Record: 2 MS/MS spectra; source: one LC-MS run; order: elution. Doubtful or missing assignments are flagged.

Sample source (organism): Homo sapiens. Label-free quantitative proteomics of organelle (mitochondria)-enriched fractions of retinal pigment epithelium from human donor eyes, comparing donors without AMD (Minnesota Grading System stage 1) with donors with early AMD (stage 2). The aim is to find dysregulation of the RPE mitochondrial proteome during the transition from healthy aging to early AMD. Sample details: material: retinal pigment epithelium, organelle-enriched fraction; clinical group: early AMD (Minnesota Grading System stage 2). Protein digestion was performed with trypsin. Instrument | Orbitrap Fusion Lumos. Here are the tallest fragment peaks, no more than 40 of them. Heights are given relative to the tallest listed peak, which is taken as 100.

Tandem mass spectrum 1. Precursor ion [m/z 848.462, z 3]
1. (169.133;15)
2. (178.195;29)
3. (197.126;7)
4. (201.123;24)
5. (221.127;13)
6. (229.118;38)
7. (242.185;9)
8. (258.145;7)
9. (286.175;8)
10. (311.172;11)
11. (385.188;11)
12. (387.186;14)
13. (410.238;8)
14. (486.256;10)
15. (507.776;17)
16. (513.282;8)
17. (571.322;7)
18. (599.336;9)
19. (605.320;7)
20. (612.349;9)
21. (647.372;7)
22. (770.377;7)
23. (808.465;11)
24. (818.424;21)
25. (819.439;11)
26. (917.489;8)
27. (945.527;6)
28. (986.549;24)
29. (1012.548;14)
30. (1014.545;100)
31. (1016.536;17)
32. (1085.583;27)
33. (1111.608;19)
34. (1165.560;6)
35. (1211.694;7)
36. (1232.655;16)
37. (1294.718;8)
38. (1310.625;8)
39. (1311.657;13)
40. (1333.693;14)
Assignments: 169.133 is int PV-28, 197.126 is int PV, 201.123 is a2, 229.118 is b2, 242.185 is int LK, 258.145 is int TGV, 311.172 is int PVN, 385.188 is int PGMV, 387.186 is b4, 410.238 is int PVNV, 486.256 is b5, 507.776 is y9^2, 599.336 is b6, 605.320 is y5, 818.424 is y7, 917.489 is y8, 1012.548 is b10, 1014.545 is y9, 1085.583 is y10, 1111.608 is b11, 1232.655 is y11, 1294.718 is b13-17, 1333.693 is y12
Suggested sequence: VETGVLKPGMVVTFAPVNVT[+27.9949]TEVK
Certainty: 45%
Other possibilities: VETGVLKPGMVVTFAPVNVTT[+27.9949]EVK 45%
The site of the modification is ambiguous.
Precursor neutral mass: 2542.364 Da

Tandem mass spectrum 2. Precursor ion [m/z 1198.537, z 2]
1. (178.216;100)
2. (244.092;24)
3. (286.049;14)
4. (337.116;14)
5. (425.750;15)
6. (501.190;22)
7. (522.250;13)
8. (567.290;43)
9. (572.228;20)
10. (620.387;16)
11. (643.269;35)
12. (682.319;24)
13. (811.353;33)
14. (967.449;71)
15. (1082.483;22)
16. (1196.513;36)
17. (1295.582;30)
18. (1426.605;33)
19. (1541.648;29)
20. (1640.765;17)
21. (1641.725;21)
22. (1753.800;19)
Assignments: 244.092 is b2, 501.190 is b4, 567.290 is y4, 572.228 is b5, 643.269 is b6, 682.319 is y5, 811.353 is y6, 967.449 is y8, 1082.483 is y9, 1196.513 is y10, 1295.582 is y11, 1426.605 is y12, 1541.648 is y13, 1753.800 is y15
Suggested sequence: DQQEAALVDMVNDGVEDLRC[+47.9847]K
Certainty: 85%
Elemental formula: C95H158N28O40S2
Cleavages seen: 13 of 20
Precursor neutral mass: 2395.059 Da